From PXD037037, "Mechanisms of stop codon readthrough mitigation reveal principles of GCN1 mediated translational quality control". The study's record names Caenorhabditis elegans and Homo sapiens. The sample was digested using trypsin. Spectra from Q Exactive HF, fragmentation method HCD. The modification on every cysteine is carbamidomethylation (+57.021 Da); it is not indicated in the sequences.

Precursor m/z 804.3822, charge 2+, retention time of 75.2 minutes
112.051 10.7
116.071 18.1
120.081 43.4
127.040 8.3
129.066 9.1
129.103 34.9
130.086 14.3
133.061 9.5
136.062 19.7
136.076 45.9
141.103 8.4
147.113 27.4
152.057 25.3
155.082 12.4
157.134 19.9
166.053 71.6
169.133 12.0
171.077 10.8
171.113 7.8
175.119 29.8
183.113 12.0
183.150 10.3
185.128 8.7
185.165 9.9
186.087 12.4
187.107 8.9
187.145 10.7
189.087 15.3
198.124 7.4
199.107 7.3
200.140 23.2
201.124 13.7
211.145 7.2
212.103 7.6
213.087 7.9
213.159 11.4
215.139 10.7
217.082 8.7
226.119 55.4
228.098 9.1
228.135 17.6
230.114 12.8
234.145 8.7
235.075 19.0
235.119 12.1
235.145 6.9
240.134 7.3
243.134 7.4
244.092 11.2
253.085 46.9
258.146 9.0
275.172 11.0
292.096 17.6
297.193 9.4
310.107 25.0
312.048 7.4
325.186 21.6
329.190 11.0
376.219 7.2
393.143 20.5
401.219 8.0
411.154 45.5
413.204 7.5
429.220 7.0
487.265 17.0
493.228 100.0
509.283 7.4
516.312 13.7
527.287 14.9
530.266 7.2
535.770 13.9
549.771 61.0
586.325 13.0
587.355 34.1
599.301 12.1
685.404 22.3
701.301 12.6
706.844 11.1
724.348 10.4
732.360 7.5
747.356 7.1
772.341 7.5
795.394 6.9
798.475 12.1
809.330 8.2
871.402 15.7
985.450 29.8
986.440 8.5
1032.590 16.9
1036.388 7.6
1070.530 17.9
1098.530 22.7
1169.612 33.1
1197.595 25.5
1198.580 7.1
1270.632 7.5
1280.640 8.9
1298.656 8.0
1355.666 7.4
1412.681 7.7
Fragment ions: y1 +M(ox) = 166.05 | y2 +S = 253.09 | y3 +G = 310.11 | y4 +T = 411.15 | b5 = 701.30 | b6 +A = 772.34 | b7 +V = 871.40 | b8 +N = 985.45 | b8++ = 493.23 | b9 +L = 1098.53 | b9++ = 549.77 | b10 +V = 1197.60 | b10++ = 599.30 | b11 +T = 1298.66 | b12 +G = 1355.67 | y2-CH4SO = 189.09 | y2-H2O = 235.08 | y3-H2O = 292.10 | y4-H2O = 393.14 | b11-H2O = 1280.64 | a10 = 1169.61 | internal VTG-H2O = 240.13 | internal VTG = 258.15 | immonium Y = 136.08
Best hit: HDRYEAVNLVTGSM(ox) (0.99)
Modified residues: oxidation on M14
Monoisotopic mass: 1606.7410 Da
Precursor mass error: +5.5 ppm
Intensity explained: 40%
Bonds covered: 9 of 13
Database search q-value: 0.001
Precursor neutral mass: 1606.750 Da
Specificity: one end was not made by the enzyme